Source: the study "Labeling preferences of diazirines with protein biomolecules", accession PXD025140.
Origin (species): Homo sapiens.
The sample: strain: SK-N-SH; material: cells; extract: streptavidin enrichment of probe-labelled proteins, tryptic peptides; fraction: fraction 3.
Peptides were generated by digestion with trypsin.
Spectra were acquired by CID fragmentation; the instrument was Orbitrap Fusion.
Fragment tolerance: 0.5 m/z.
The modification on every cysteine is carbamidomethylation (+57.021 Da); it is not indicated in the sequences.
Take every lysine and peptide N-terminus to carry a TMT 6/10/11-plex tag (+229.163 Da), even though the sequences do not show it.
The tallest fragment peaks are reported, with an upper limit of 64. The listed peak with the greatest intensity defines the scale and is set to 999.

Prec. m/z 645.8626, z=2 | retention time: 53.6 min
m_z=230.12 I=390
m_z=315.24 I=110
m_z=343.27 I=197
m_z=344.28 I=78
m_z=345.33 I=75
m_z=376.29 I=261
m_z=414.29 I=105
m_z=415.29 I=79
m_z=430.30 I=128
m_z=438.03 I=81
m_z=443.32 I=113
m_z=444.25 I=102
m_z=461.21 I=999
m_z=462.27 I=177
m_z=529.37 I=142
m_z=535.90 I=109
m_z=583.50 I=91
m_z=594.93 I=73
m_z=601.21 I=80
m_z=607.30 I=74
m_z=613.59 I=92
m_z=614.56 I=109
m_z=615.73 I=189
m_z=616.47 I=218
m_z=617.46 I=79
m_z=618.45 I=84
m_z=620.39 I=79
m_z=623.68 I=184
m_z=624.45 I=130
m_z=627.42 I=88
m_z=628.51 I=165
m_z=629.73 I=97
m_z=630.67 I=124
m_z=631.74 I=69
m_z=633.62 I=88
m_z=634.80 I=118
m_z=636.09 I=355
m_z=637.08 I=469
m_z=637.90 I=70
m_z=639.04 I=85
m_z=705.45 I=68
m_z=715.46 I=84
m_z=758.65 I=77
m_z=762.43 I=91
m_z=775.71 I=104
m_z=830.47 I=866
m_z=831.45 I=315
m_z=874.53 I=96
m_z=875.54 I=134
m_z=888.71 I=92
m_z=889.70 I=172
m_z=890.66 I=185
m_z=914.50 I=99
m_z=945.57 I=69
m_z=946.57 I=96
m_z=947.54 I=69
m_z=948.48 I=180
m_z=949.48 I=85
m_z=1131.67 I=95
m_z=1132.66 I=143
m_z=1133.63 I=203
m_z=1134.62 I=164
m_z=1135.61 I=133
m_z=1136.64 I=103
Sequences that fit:
  LSVSVDGTQR - very strong, 99%
Mods: only the fixed ones | Molecular formula: C51[13C]4H96N15[15N]O19 | Precursor error: -2.8 ppm | Matched intensity: 41% | Bond coverage: 6 of 9 | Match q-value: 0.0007 | Protein match: Propionyl-CoA carboxylase alpha chain, mitochondrial (PCCA, P05165) | Location: 603-612 | Specificity: one end was not made by the enzyme
Fragment matches: 315.24 -> a1, 343.27 -> b1, 430.30 -> b2, 461.21 -> y4, 462.27 -> y4 iso1, 529.37 -> b3, 616.47 -> b4, 617.46 -> b4 iso1, 637.08 -> precursor-18^2+, 715.46 -> b5, 762.43 -> y7, 830.47 -> b6, 831.45 -> b6 iso1, 948.48 -> y9, 949.48 -> y9 iso1